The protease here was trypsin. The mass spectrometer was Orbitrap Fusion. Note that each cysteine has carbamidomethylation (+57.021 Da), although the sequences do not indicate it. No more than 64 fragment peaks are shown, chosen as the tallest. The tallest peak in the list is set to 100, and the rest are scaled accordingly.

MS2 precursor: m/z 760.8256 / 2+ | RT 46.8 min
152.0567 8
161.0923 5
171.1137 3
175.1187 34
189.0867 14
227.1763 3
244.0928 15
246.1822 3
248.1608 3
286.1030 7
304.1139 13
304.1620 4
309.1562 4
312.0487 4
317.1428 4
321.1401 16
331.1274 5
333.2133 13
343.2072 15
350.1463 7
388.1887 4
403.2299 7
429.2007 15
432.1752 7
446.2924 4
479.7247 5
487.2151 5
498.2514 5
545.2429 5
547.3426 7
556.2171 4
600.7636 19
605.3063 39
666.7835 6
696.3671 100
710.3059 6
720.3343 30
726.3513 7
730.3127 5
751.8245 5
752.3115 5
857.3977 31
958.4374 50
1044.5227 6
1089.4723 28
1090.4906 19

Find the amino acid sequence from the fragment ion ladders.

The precursor appears at m/z 760.8256 with charge 2+; its neutral mass is 1519.637 Da.

Stepping through the y ions from the C-terminus, beginning from water plus a proton (19.018):
y1 175.1187: +156.1009 = R
y2 304.1620: +129.0433 = E
y3 403.2299: +99.0679 = V
y5 605.3063: +202.0764 = perhaps A + M, or D + S, or T + T (order unknown)
y6 720.3343: +115.0280 = D
y7 857.3977: +137.0634 = H
y8 958.4374: +101.0397 = T
y9 1089.4723: +131.0349 = M
From the last y ion up to MH+: 431.17 = an unassigned stretch

b-ion ladder, read starting at the N-terminus, from a single proton (1.007):
b2 189.0867: +188.0794 = perhaps G + M, or S + T (order unknown)
b3 304.1139: +115.0272 = D
b4 432.1752: +128.0613 = Q

Sequence with mass gaps: (188.0794 Da)DQMTHD(202.0764 Da)VER.

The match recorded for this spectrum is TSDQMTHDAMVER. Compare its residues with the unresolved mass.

TS accounts for the 188.0794 gap (calc. 188.080).
AM accounts for the 202.0764 gap (calc. 202.078).
The whole peptide comes to 1519.640 Da, against 1519.637 measured.

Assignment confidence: 99%
Assignments: y8 958.4374; y5 605.3063; y1 175.1187; y7 857.3977; y6 720.3343; y9 1089.4723; y10-NH3^2 600.7636; y7^2 429.2007; int DQ 244.0928; b2 189.0867; b3 304.1139; y3 403.2299; b4 432.1752; b3-H2O 286.1030; y11^2 666.7835; y12^2 710.3059; p-H2O^2 751.8245; a2 161.0923; int SDQ 331.1274; p-NH3^2 752.3115; y8^2 479.7247; y9^2 545.2429; y2 304.1620